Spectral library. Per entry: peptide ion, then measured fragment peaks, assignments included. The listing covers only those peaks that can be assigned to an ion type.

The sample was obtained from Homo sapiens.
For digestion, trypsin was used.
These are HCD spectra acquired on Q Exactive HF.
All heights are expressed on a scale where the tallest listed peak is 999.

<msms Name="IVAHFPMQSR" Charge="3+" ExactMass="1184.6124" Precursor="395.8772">
<peak_mz>120.08 175.12 185.16 390.21 451.72 521.25 618.30 765.37</peak_mz>
<abundance>294 153 283 105 73 85 999 524</abundance>
<assignment>"immonium F" "y1" "a2" "y3" "y7^2" "y4" "y5" "y6"</assignment>
</msms>
Match confidence: 99%

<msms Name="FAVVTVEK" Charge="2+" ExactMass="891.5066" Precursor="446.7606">
<peak_mz>120.08 129.10 130.09 147.11 191.12 219.11 258.14 276.16 282.18 300.19 371.23 375.22 476.27 575.34 674.41 745.45</peak_mz>
<abundance>999 115 52 54 368 225 91 119 84 44 43 58 169 171 190 110</abundance>
<assignment>"immonium F" "y1-H2O" "y1-NH3" "y1" "a2" "b2" "y2-H2O" "y2" "internal VVT-H2O" "internal VVT" "internal AVVT" "y3" "y4" "y5" "y6" "y7"</assignment>
</msms>
Match confidence: 99%

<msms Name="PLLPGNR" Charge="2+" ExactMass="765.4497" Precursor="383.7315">
<peak_mz>155.08 175.12 183.15 211.14 222.12 269.12 272.14 324.23 346.18 426.21 443.24 539.29 556.32 669.40</peak_mz>
<abundance>26 100 778 736 64 50 40 39 30 171 999 21 488 285</abundance>
<assignment>"internal PG" "y1" "a2" "b2" "y4^2" "internal PGN" "y2-NH3" "b3" "y3" "y4-NH3" "y4" "y5-NH3" "y5" "y6"</assignment>
</msms>
Match confidence: 99%